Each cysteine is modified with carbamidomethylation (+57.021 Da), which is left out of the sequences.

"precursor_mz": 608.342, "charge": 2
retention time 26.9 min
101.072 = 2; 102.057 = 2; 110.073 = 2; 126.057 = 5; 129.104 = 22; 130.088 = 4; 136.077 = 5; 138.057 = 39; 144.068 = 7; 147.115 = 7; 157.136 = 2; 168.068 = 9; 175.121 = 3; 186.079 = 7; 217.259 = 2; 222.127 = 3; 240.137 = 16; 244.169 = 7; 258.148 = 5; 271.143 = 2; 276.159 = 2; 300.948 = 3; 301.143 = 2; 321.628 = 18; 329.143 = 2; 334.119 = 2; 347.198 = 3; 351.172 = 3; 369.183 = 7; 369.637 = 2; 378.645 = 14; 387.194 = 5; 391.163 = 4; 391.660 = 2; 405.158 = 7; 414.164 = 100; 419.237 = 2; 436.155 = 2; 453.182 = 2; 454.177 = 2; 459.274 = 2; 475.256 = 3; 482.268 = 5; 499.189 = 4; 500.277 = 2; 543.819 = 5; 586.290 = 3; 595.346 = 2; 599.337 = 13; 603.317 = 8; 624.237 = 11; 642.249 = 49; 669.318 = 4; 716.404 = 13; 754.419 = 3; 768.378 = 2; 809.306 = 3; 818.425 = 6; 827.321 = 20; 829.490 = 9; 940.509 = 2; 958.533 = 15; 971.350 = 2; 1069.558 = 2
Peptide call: EKEIIQQAEK (secure)
Mods: none; Calculated mass: 1214.6507 Da; Protein: ATPase involved in DNA repair (MX635_02525, A0AAW8R6K5); Protein positions: 302-311; Species: Carnobacterium divergens; Measured neutral mass: 1214.669 Da; Order not shown by the fragments: none
Assignments: 101.072 immonium Q, 102.057 a1, 129.104 y1-H2O, 130.088 y1-NH3, 147.115 y1, 240.137 b2-H2O, 258.148 b2, 276.159 y2, 347.198 y3, 369.183 b3-H2O, 387.194 b3, 475.256 y4, 482.268 b4-H2O, 500.277 b4, 543.819 y9²⁺, 586.290 y5-NH3, 599.337 precursor-H2O²⁺, 603.317 y5, 716.404 y6, 829.490 y7, 958.533 y8, 1069.558 b9

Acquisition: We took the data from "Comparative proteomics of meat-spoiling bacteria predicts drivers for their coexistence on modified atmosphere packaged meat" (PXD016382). The sample: material: bacterial cells; medium: meat simulation medium; time: exponential growth phase. The digestion used trypsin. Fragmentation was carried out by HCD, with Q Exactive HF-X as the instrument.